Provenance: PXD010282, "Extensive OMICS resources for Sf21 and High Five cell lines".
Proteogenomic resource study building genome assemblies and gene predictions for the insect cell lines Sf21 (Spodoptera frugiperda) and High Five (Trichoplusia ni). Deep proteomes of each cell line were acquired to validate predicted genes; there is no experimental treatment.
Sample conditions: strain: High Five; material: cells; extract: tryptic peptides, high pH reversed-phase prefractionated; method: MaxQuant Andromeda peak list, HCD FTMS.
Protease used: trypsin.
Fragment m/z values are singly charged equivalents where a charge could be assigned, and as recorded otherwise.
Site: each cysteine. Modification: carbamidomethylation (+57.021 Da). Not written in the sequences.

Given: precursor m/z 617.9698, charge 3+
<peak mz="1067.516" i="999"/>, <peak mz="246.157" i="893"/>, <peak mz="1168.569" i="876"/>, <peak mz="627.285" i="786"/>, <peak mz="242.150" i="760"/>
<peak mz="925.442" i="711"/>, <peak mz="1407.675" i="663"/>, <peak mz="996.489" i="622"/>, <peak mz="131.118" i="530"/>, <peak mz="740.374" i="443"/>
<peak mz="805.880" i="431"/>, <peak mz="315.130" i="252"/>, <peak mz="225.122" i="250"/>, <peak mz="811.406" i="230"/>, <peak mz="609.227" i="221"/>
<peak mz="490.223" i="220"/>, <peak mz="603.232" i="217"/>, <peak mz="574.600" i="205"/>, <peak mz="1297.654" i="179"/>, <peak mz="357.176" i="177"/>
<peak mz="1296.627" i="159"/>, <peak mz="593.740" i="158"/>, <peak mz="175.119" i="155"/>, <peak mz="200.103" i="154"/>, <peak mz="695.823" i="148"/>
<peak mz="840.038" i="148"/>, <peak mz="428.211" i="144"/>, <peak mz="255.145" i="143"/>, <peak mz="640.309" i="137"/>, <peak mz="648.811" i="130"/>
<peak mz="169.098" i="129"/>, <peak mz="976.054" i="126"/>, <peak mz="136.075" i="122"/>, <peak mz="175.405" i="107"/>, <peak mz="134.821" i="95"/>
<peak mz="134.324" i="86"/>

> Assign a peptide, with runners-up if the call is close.
LQDAQQTAANALHEDAR 99%

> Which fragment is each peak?
y1 at 175.119, y2 at 246.157, y4 at 490.223, y5 at 627.285, y6 at 740.374, y7 at 811.406, y8 at 925.442, y9 at 996.489, y10 at 1067.516, y11 at 1168.569, y12 at 1296.627, y12²⁺ at 648.811, y15²⁺ at 805.880, b2 at 242.150, b3 at 357.176, b4 at 428.211, y12-NH3²⁺ at 640.309, y13-NH3 at 1407.675, b2-NH3 at 225.122, int AQ at 200.103, int QDA at 315.130

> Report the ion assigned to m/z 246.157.
Peak m/z 246.157 -> y2: the last 2 residues (AR), charge 1+.

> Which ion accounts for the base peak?
The peak at m/z 1067.516 is the ion y10, which here means the last 10 residues (AANALHEDAR), charge 1+.